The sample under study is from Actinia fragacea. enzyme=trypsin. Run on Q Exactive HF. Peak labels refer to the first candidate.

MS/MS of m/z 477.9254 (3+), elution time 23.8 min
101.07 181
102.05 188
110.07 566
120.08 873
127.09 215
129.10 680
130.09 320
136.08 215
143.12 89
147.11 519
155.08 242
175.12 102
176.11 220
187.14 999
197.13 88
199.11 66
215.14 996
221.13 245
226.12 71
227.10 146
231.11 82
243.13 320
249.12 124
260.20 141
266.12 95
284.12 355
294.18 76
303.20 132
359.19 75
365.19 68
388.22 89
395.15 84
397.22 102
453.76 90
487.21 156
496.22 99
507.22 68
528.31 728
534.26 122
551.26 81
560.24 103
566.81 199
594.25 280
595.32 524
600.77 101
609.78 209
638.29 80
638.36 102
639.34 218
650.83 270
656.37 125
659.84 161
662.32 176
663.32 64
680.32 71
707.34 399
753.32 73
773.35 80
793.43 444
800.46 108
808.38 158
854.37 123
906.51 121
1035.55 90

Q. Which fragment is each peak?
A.
147.11	y1 +K
303.20	y3 +GV
528.31	y5 +PQ
656.37	y6 +Q
793.43	y7 +H
397.22	y7^2+
906.51	y8 +L
453.76	y8^2+
1035.55	y9 +E
566.81	y10^2+ +P
595.32	y11^2+ +G
659.84	y12^2+ +E
243.13	b2 +LE
129.10	y1-H2O
130.09	y1-NH3
650.83	y12-H2O^2+
215.14	a2
127.09	GP-CO internal
155.08	GP internal
199.11	PE-CO internal
226.12	QP internal
227.10	PE internal
266.12	HQ internal
284.12	EGP internal
101.07	immonium Q
102.05	immonium E
110.07	immonium H

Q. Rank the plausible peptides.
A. LEGPELHQPQGVK 99%

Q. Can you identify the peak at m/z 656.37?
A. That peak, m/z 656.37, is y6: the last 6 residues (QPQGVK), charge 1+.

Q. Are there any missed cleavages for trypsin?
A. It has none.

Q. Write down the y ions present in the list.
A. y1, y3, y5, y6, y7, y8, y9, y10, y11 and y12.